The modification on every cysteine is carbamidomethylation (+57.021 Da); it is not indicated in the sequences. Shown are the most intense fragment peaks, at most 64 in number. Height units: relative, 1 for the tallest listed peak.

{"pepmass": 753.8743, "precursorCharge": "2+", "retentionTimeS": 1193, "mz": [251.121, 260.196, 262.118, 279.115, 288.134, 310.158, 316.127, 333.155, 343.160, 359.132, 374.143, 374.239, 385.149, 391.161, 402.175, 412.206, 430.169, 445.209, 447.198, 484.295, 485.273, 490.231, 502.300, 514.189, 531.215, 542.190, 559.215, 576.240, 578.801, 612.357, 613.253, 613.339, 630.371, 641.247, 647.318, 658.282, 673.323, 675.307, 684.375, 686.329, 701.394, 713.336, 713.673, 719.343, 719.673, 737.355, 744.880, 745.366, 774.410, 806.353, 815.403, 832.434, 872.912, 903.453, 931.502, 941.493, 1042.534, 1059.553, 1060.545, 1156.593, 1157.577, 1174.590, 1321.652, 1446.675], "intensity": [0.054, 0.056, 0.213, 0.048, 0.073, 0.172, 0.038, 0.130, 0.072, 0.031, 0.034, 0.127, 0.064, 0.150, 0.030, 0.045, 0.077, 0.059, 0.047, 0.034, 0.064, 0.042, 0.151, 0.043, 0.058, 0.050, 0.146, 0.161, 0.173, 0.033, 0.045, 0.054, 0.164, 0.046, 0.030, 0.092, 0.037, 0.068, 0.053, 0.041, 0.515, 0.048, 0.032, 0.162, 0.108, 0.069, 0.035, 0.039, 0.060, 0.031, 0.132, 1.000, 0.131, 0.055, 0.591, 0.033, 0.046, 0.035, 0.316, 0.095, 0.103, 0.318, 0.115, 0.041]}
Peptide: ANFNEVMAQQNLK 99%
PTMs: none
Theoretical neutral mass: 1505.7297 Da
Precursor mass error: +2.9 ppm
Intensity explained: 66%
Bonds covered: 9 of 12
Source protein: Type VI secretion system contractile sheath small subunit (tssB, A0A4Y6B727)
Position in protein: 60-72
Protein's organism: Myxococcus xanthus
Observed mass: 1505.734 Da
Marked peaks: {"260.196": "y2", "374.239": "y3", "502.300": "y4", "701.394": "y6", "832.434": "y7", "931.502": "y8", "1060.545": "y9", "1174.590": "y10", "1321.652": "y11", "333.155": "b3", "447.198": "b4", "576.240": "b5", "675.307": "b6", "806.353": "b7", "485.273": "y4-NH3", "815.403": "y7-NH3", "1042.534": "y9-H2O", "316.127": "b3-NH3", "430.169": "b4-NH3", "559.215": "b5-NH3", "658.282": "b6-NH3", "647.318": "a6", "262.118": "internal-NF", "343.160": "internal-NEV", "391.161": "internal-FNE", "490.231": "internal-FNEV"}

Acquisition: Organism(s): Myxococcus xanthus. Sample details: material: cells; treatment: biotin 100 µM and cephalexin 35 µg/ml; time: 4 h; medium: 1% CTT liquid medium; extract: streptavidin enrichment of biotinylated proteins, on-bead tryptic digest. Proteins were digested with trypsin. For these measurements the instrument was Orbitrap Exploris 480 and fragmentation was done by HCD.